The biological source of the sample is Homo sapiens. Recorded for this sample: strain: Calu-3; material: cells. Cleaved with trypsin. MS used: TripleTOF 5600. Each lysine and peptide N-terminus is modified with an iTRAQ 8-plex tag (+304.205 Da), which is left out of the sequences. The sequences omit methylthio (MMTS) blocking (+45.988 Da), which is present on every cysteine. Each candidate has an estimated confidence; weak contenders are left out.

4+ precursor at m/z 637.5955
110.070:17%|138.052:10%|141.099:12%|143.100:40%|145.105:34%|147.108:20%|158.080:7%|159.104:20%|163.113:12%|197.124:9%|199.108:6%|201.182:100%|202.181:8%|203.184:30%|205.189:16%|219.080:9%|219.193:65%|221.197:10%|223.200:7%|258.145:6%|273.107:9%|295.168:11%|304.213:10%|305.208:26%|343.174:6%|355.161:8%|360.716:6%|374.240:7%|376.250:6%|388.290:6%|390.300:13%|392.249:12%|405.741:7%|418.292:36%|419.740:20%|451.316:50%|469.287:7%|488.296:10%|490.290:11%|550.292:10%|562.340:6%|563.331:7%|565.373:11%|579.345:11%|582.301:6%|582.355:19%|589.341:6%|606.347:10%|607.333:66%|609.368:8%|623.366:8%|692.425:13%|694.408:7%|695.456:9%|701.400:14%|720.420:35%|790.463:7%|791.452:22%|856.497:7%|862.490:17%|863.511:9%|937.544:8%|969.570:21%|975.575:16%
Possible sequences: {"SGTGIAAM(ox)SVM(ox)RPEQIMK": 0.80, "SGTGIAAMSVM(ox)RPEQIM(ox)K": 0.05, "another sequence or form": 0.15}
These differ only in where the modification sits.
Taxon: Homo sapiens; Observed mass: 2546.353 Da
Assignments (top candidate):
* 355.161 = int PEQ
* 392.249 = b1
* 451.316 = y1
* 582.355 = y2
* 607.333 = b4
* 692.425 = a5
* 720.420 = b5
* 791.452 = b6
* 862.490 = b7